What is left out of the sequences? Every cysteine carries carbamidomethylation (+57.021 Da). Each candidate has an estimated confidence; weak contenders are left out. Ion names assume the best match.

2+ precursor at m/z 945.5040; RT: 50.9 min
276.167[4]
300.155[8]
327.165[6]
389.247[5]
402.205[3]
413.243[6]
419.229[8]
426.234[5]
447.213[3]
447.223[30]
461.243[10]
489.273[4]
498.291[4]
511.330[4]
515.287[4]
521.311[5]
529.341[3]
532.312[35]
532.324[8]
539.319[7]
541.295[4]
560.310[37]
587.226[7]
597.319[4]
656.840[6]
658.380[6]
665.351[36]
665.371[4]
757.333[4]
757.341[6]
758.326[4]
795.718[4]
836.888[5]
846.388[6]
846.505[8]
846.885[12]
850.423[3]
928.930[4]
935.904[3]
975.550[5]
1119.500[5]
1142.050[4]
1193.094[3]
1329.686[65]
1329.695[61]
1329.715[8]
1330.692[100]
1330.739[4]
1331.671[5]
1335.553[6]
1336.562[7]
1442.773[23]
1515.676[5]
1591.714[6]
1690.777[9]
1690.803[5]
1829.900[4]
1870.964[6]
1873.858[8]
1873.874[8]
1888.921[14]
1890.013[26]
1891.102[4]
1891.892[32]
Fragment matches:
- y2, 276.167
- b3, 300.155
- y3, 389.247
- a4, 419.229
- b4, 447.223
- internal EVFL, 489.273
- a5, 532.312
- b5, 560.310
- y12-NH3++, 656.840
- y12++, 665.351
- y8, 846.505
- y9, 975.550
- y12, 1329.695
- y12 M+1, 1330.692
- y13, 1442.773
Assignment: AEVFLPEQESGSLILTR selected as M+1
Match probability: 70%

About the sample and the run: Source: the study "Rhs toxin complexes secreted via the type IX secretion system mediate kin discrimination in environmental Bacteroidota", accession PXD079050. Sample from Chryseobacterium nematophagum. Protease used: trypsin. Data were collected on timsTOF HT.